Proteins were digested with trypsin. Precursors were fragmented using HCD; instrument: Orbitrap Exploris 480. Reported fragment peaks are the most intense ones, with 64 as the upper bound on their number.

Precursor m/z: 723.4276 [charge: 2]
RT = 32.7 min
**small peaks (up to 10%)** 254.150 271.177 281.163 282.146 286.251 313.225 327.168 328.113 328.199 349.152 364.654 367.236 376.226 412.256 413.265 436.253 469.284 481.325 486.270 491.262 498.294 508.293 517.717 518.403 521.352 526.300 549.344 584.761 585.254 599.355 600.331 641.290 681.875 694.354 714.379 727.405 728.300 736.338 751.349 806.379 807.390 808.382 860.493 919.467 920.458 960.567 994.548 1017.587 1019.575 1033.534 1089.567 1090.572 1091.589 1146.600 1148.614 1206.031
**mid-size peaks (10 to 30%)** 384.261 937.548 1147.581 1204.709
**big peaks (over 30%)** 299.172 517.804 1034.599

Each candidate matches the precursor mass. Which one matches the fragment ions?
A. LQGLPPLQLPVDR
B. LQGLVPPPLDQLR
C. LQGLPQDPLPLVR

Best fit: A

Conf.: 0.99
Fragment annotation:
ion	m/z
a3	271.177
b3-H2O	281.163
b3-NH3	282.146
b3	299.172
a4	384.261
b4	412.256
int(PPLQ)	436.253
y8++	469.284
y4	486.270
y9++	517.804
int(PPLQL)	549.344
y5	599.355
y6	727.405
y8	937.548
y9	1034.599
y11	1204.709